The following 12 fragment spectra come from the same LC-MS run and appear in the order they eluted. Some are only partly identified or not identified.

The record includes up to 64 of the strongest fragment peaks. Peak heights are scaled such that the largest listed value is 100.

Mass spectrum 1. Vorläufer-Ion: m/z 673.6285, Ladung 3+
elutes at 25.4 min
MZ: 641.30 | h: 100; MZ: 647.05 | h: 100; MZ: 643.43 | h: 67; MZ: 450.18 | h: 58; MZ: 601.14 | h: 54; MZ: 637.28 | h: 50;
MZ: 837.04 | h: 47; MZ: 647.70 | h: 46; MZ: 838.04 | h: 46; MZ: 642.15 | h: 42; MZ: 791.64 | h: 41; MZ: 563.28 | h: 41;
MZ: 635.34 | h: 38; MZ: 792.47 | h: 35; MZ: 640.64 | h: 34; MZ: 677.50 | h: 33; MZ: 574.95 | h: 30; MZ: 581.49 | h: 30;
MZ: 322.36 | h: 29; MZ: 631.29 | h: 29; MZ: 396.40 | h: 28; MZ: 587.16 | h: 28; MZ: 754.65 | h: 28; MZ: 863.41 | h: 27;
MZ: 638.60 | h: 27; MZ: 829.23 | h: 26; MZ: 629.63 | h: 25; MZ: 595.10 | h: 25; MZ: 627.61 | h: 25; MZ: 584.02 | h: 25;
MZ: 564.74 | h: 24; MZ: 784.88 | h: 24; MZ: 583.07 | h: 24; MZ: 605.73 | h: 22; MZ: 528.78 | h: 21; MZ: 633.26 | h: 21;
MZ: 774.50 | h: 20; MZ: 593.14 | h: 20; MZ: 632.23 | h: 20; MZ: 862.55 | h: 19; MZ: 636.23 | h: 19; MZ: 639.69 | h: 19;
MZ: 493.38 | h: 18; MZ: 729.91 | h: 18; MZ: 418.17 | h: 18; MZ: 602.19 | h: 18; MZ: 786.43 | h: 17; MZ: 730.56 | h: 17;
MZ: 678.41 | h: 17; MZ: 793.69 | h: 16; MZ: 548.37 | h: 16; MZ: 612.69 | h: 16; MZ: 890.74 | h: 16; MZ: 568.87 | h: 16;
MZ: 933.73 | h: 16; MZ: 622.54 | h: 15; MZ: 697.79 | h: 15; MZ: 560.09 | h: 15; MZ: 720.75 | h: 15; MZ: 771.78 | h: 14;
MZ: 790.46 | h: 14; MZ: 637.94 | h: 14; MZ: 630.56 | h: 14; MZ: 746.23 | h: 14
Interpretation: no reliable match

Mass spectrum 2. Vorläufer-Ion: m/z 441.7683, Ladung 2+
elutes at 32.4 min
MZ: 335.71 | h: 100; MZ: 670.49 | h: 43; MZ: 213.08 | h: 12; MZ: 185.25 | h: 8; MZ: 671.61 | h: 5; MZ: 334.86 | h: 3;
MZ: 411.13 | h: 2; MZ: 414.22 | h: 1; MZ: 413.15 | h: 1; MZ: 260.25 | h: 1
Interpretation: LVPPSELK
Confidence in the match: 70%
Explained peaks: 260.25 is y2 +LK, 670.49 is y6, 335.71 is y6^2, 213.08 is b2 +LV, 185.25 is a2, 671.61 is y6 M+1

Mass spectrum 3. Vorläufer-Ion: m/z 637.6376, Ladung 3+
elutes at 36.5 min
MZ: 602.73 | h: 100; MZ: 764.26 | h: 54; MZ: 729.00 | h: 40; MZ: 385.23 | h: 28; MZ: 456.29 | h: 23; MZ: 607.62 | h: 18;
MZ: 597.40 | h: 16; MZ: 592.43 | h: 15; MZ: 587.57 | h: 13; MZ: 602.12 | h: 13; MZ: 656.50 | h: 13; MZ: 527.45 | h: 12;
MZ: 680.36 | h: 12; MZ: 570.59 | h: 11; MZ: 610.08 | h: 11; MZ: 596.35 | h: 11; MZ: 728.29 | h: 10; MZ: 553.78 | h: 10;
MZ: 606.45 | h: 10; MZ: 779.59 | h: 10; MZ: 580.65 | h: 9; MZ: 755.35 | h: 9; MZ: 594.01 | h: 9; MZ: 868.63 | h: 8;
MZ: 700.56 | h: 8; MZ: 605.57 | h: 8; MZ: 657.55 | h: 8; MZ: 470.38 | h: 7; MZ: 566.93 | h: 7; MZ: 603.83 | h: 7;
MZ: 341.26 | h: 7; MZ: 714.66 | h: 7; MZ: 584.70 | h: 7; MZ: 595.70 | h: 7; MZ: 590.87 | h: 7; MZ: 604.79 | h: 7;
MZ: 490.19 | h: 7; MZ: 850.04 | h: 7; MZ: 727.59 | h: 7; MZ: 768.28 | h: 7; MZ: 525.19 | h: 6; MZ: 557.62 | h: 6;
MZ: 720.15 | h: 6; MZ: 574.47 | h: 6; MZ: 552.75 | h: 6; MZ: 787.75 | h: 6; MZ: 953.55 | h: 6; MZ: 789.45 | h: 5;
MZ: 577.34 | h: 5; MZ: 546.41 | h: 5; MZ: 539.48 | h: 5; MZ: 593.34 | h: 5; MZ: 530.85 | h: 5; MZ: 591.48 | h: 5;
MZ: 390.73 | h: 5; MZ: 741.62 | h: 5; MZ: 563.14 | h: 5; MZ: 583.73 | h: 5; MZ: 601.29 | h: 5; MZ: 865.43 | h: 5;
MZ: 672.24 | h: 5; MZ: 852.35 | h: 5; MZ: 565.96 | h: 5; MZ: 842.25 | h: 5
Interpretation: HGED(+14.02)AGVVC(+57.02)SGTAEAAPLR
Confidence in the match: 55%
Competing matches: HGE(+14.02)DAGVVC(+57.02)SGTAEAAPLR [30%]
Same sequence; the site is what is uncertain.
Explained peaks under the best match: 385.23 is y3 +PLR, 456.29 is y4 +A, 527.45 is y5 +A, 656.50 is y6 +E, 727.59 is y7 +A, 566.93 is y11^2, 680.36 is b7, 779.59 is b8 +V, 470.38 is b9^2 +C(+57.02), 728.29 is b15^2, 764.26 is b16^2 +A, 607.62 is y12-H2O^2

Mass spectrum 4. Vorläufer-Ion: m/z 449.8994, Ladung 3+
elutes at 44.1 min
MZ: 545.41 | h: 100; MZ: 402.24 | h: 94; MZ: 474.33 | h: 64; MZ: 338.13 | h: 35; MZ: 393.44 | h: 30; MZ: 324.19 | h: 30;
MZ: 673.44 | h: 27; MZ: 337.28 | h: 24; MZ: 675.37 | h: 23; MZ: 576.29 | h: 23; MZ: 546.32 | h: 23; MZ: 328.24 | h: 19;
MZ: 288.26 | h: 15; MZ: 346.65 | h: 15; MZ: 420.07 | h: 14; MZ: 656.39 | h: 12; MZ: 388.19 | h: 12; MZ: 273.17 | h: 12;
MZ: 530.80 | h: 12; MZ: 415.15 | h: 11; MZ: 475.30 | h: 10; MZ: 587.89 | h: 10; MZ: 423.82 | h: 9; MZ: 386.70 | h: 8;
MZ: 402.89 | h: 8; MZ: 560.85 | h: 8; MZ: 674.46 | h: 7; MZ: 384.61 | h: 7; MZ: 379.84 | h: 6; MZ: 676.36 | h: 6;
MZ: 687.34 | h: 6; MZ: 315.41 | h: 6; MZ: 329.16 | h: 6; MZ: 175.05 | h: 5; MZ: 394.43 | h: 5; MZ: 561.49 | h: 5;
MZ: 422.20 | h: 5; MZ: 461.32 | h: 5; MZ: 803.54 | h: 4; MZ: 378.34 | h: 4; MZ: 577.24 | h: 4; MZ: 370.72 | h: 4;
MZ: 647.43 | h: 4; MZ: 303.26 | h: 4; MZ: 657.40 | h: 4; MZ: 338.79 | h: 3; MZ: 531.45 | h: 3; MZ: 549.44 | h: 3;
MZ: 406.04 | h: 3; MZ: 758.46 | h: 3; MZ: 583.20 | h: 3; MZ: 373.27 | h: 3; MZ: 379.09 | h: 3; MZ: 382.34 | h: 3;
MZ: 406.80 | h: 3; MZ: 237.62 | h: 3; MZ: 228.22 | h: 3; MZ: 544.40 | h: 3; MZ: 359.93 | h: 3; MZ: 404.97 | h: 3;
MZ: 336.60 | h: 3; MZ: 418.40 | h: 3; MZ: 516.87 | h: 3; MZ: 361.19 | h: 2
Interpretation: unidentified

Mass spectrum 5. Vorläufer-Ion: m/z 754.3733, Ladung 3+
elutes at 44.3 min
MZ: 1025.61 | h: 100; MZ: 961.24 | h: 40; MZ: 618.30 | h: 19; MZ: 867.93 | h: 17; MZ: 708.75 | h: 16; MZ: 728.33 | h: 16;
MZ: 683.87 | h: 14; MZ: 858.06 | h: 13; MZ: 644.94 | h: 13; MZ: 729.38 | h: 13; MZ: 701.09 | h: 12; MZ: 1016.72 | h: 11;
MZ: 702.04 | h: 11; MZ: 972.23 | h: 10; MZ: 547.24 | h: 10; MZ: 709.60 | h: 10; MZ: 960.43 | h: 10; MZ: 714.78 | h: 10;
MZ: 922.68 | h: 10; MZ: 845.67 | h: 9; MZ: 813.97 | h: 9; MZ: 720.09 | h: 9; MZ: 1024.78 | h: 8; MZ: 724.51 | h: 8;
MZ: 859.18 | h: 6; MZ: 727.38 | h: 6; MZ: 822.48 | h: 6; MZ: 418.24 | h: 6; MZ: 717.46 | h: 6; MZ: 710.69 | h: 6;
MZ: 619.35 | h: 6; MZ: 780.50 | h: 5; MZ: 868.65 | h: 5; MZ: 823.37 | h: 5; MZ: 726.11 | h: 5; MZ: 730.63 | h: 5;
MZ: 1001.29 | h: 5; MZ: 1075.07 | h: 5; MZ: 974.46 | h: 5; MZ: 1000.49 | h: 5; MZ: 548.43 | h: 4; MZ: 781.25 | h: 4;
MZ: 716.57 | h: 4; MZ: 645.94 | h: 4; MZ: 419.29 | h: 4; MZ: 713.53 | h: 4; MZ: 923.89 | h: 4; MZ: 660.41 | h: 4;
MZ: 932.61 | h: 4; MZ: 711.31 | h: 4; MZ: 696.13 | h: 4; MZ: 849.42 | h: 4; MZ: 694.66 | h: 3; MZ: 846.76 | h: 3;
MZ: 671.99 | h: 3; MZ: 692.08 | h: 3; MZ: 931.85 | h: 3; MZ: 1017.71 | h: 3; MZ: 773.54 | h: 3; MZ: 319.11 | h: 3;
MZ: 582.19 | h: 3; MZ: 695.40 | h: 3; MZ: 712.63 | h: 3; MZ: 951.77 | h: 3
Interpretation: no reliable match

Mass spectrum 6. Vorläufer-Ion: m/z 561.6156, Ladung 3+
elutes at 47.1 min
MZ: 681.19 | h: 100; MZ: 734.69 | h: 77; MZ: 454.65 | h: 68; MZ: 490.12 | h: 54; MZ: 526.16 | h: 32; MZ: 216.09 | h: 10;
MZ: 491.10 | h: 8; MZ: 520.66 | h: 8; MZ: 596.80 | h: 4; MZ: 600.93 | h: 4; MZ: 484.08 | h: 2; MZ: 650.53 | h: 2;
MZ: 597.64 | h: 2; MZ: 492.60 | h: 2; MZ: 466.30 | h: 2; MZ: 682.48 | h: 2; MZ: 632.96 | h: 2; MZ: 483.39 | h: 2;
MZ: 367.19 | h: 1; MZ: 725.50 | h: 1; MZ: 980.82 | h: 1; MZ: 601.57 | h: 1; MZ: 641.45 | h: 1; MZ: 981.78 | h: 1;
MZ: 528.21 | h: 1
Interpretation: TNPAVIPIEC(+57.02)H(+15.99)YPR
Confidence in the match: 15%
Competing matches: TNPAVIPIEC(+57.02)HYP(+15.99)R [10%]; TNPAVIP(+15.99)IEC(+57.02)HYPR [10%]
Same sequence; the site is what is uncertain.
Explained peaks under the best match: 600.93 is y9^2, 650.53 is y10^2 +V, 734.69 is y12^2 +PA, 490.12 is y12^3, 216.09 is b2 +TN, 483.39 is b5 +PAV, 466.30 is b5-NH3

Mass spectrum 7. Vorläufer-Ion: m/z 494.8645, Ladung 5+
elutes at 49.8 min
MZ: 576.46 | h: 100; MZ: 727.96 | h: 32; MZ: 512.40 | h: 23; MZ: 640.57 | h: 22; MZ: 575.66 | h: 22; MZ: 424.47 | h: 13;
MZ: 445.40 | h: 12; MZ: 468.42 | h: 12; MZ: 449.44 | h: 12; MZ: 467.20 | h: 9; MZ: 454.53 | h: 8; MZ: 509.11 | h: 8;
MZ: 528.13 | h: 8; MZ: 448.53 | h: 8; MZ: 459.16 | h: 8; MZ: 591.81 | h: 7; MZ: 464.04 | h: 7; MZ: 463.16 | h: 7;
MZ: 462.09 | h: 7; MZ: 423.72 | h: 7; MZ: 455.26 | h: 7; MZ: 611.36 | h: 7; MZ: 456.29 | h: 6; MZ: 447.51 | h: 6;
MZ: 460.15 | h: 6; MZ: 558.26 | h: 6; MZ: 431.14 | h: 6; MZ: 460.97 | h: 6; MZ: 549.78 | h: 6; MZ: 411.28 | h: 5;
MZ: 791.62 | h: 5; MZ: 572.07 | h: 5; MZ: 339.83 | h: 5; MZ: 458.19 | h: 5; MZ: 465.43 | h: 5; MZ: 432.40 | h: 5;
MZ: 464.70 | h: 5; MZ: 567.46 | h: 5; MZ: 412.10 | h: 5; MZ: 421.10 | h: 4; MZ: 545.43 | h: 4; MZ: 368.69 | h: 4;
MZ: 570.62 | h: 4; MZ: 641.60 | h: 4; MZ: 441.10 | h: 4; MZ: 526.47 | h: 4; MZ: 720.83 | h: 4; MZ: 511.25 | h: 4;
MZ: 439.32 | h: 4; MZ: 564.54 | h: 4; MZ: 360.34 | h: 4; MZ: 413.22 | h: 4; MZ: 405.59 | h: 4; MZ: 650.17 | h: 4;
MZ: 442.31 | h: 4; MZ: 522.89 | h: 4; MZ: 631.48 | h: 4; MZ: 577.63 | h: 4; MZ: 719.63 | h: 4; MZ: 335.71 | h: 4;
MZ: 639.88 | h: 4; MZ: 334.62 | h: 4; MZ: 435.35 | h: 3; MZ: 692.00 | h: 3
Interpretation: AVAGSHPVAVQC(+71.04)QEAQLVVTVHR
Confidence in the match: 35%
Explained peaks: 411.28 is y3 +VHR, 512.40 is y4 +T, 611.36 is y5 +V, 576.46 is y10^2, 640.57 is y11^2 +Q, 445.40 is b10^2, 509.11 is b11^2 +Q

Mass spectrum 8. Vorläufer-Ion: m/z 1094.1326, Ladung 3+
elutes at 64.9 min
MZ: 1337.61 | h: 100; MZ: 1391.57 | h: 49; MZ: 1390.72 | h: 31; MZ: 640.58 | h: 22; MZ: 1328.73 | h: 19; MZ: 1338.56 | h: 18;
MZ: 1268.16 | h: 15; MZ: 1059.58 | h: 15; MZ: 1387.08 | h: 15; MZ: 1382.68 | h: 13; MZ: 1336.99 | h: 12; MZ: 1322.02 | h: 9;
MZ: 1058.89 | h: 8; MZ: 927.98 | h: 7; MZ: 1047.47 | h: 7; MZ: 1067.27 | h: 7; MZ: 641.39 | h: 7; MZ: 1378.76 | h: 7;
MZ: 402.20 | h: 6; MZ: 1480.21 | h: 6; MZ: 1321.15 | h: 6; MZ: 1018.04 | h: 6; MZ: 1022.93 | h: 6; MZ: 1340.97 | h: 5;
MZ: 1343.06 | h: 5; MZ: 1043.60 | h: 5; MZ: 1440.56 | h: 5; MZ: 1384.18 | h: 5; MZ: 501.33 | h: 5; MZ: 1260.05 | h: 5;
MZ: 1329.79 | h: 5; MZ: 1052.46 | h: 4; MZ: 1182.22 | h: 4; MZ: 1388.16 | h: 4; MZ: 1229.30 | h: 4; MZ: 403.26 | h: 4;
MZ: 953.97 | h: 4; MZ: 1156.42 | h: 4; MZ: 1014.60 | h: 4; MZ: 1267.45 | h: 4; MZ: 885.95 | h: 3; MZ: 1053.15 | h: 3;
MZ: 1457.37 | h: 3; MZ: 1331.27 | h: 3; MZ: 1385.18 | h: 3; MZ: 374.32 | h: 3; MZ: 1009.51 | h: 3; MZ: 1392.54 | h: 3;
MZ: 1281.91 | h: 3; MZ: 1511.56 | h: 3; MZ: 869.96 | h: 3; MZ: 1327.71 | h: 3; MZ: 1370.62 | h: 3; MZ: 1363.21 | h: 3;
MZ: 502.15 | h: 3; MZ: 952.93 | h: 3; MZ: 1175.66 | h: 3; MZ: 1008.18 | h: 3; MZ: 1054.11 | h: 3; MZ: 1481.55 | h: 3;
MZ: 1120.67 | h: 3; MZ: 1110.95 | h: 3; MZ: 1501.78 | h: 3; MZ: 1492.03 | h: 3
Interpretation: unassigned

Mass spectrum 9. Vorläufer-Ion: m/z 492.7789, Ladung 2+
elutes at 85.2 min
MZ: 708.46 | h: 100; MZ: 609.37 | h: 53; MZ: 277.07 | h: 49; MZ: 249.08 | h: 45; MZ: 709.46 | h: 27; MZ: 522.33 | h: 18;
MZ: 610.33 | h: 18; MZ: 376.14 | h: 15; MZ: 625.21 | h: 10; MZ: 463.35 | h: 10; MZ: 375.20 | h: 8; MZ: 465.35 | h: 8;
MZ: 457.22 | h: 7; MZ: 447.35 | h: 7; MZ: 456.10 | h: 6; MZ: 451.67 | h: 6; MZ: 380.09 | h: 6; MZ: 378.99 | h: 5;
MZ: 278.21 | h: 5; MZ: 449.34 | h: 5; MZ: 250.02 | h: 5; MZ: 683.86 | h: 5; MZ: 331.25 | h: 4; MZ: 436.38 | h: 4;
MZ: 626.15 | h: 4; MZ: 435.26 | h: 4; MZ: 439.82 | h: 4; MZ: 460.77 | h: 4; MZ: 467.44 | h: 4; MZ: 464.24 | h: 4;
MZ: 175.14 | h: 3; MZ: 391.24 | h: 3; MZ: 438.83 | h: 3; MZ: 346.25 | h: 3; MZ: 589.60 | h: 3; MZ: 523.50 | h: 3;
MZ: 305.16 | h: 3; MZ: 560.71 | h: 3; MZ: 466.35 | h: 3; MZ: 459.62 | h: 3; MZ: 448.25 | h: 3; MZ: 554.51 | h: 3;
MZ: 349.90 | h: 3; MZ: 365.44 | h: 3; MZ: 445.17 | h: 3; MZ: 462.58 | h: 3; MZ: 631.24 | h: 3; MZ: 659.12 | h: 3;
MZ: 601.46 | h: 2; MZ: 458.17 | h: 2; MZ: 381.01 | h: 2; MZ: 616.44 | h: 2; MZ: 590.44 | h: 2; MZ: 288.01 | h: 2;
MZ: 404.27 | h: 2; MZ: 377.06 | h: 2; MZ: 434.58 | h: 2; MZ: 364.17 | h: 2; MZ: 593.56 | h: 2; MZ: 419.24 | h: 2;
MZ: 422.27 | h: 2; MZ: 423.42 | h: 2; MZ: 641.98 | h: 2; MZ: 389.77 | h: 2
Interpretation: YLVSFSLR
Confidence in the match: 99%
PTMs: none | Monoisotopic mass: 983.5440 Da | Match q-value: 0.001 | Species: Gallus gallus | Specificity: one end was not made by the enzyme | Residues the ladder does not order: Y1-L2, S6-L7
Explained peaks: 175.14 is y1 +R, 375.20 is y3 +SL, 522.33 is y4 +F, 609.37 is y5 +S, 708.46 is y6 +V, 277.07 is b2 +YL, 376.14 is b3 +V, 463.35 is b4 +S, 249.08 is a2, 377.06 is b3 M+1, 464.24 is b4 M+1, 523.50 is y4 M+1, 709.46 is y6 M+1

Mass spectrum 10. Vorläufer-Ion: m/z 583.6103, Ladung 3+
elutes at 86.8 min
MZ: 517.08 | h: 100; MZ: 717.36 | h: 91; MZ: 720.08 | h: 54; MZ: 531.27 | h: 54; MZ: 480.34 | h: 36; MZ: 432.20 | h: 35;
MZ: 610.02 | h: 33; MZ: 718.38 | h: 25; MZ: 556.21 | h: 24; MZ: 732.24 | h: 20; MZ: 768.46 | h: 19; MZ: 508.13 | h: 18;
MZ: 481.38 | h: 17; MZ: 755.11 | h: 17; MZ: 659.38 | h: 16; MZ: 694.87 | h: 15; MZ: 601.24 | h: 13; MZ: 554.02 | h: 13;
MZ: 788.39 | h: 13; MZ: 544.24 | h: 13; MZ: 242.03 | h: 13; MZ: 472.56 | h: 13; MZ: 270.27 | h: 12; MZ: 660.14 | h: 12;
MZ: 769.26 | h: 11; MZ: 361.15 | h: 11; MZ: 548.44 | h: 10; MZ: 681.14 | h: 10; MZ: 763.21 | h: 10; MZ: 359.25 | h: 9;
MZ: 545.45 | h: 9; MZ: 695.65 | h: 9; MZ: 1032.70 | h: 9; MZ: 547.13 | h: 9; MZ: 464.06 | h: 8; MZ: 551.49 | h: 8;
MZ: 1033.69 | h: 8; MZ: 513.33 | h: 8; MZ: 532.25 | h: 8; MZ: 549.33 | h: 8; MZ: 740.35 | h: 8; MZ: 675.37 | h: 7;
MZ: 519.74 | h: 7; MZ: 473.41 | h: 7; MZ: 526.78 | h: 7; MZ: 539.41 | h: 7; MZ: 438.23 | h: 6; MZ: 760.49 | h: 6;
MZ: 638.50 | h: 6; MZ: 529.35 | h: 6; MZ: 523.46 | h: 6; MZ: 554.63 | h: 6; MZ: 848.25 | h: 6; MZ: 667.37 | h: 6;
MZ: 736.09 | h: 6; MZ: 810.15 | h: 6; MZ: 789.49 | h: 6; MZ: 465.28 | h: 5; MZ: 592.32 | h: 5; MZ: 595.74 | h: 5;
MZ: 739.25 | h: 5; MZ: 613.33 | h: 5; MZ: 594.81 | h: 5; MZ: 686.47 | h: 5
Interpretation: (+57.02)-IVSDGNGM(+15.99)NAWVAWR
Confidence in the match: 55%
Competing matches: IVSD(+57.02)GNGM(+15.99)NAWVAWR [10%]
Same sequence; the site is what is uncertain.
Explained peaks under the best match: 361.15 is y2 +WR, 432.20 is y3 +A, 531.27 is y4 +V, 717.36 is y5 +W, 359.25 is y5^2, 788.39 is y6 +A, 554.02 is y9^2 +GM(+15.99)N, 740.35 is y13^2, 270.27 is b2 +(+57.02)-IV, 529.35 is b5 +SDG, 517.08 is b10^2, 610.02 is b11^2 +W, 659.38 is b12^2 +V, 694.87 is b13^2 +A, 513.33 is y4-H2O, 532.25 is y4 M+1, 718.38 is y5 M+1, 789.49 is y6 M+1

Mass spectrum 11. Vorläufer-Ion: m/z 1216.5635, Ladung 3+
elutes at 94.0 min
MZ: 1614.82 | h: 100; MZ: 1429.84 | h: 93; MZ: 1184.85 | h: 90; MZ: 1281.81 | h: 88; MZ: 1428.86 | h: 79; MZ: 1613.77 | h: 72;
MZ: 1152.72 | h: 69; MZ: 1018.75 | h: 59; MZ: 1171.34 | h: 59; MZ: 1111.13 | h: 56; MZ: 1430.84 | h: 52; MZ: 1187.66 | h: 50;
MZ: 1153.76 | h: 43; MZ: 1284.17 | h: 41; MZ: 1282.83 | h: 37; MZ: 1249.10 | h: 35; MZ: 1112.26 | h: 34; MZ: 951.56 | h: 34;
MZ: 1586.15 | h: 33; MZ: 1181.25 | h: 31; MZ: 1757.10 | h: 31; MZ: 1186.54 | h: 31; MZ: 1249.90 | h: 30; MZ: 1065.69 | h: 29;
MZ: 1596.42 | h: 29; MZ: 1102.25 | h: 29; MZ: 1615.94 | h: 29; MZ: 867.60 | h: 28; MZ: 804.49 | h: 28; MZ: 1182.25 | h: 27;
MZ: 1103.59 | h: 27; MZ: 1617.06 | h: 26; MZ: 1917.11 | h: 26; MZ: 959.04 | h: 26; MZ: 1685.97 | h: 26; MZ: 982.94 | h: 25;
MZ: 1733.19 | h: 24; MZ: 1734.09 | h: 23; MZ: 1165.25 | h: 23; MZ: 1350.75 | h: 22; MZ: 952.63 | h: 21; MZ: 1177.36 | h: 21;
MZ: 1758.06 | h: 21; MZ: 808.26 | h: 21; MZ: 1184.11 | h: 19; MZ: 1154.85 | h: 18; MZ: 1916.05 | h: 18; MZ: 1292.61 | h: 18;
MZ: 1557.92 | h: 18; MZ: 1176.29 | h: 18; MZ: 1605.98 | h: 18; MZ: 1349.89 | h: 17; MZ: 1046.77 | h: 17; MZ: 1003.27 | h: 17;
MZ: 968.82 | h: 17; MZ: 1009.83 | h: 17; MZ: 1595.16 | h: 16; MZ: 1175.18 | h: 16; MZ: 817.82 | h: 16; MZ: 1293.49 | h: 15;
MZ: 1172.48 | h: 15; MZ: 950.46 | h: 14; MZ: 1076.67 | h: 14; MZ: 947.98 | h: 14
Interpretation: HGLDNYRGYSLGNWVC(+57.02)AAK(+57.02)FESNFNTQATNR
Confidence in the match: 35%
Explained peaks: 804.49 is y7, 951.56 is y8 +F, 1065.69 is y9 +N, 1152.72 is y10 +S, 1281.81 is y11 +E, 1428.86 is y12 +F, 1916.05 is y16, 1186.54 is y20^2, 1171.34 is y30^3, 1076.67 is b9, 817.82 is b14^2, 982.94 is b17^2 +VC(+57.02)A, 1184.11 is b20^2 +AK(+57.02)F, 1429.84 is b13-H2O, 1175.18 is b20-H2O^2, 1605.98 is a14, 952.63 is y8 M+1, 1153.76 is y10 M+1, 1282.83 is y11 M+1, 1430.84 is b13-H2O M+1, 1917.11 is y16 M+1

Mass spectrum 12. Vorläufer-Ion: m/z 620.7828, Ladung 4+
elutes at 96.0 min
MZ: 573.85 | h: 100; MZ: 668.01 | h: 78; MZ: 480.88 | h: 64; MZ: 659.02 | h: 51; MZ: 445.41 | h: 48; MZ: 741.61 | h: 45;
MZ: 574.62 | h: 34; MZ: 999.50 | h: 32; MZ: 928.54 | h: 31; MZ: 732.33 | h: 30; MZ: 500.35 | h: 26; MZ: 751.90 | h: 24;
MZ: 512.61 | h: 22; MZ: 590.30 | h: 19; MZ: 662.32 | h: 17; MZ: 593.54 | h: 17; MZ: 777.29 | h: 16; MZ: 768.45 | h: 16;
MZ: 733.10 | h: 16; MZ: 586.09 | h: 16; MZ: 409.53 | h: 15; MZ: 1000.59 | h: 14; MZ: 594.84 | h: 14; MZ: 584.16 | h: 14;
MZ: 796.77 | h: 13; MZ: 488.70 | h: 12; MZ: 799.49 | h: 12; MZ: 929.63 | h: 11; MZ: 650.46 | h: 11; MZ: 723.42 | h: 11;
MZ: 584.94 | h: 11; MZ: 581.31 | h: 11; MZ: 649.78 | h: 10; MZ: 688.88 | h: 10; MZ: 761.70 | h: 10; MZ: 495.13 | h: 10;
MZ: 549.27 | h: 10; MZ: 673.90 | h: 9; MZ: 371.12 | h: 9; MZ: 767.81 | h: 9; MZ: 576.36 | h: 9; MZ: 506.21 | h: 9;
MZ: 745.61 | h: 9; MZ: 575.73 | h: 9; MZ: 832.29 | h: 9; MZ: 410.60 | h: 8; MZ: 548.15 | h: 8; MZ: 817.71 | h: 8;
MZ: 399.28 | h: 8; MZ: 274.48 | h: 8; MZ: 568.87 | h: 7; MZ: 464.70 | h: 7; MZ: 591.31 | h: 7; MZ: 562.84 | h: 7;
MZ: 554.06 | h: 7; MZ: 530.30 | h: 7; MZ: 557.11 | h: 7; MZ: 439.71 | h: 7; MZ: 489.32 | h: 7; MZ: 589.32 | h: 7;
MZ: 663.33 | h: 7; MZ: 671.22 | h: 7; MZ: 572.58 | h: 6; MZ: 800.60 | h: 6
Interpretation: C(+39.99)AALRDEEAFTSWAARPC(+57.02)TER
Confidence in the match: 70%
Explained peaks: 662.32 is y5, 445.41 is y7^2 +AR, 480.88 is y8^2 +A, 741.61 is y12^2, 777.29 is y13^2 +A, 399.28 is b4, 799.49 is b7 +RDE, 928.54 is b8 +E, 464.70 is b8^2, 999.50 is b9 +A, 500.35 is b9^2, 573.85 is b10^2 +F, 796.77 is b14^2, 751.90 is b13-H2O^2, 659.02 is b12-H2O^2 or y11-H2O^2, 668.01 is y11^2 or b12^2, 663.33 is y5 M+1, 800.60 is b7 M+1, 929.63 is b8 M+1, 1000.59 is b9 M+1

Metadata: Biological source: Gallus gallus. The study asks how the proteome of the hen egg vitelline membrane changes during 28 days of egg storage at 4 °C and at 20 °C. Membranes from freshly laid eggs and from stored eggs were pooled (six pools of four eggs per condition) and analysed by label-free GeLC-MS/MS in technical triplicate. Sample conditions: strain: Lohmann Tradition laying hens; material: egg vitelline membrane; time: 28 days storage; treatment: storage at 20 °C. Peptides were produced with trypsin as the protease. Instrument | LTQ Orbitrap Velos. The fragment scans are low resolution (about ±0.5 m/z).